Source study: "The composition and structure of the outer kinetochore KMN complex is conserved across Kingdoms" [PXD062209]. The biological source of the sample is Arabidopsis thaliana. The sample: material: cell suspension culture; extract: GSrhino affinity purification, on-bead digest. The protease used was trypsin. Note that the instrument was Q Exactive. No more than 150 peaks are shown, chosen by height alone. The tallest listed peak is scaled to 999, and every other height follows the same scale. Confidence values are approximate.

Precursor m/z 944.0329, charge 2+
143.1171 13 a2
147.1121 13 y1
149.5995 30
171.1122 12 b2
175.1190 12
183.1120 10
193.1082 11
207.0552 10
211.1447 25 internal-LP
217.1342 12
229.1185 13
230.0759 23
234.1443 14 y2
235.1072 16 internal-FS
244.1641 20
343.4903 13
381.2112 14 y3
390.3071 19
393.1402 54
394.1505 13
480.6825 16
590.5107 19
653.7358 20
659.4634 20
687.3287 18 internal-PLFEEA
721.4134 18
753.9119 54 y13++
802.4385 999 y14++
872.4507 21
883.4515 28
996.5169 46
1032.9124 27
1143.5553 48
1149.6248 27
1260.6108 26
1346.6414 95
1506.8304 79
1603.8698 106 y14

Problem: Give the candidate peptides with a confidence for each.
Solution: GLLPPLFEEAVLNLFSK 99%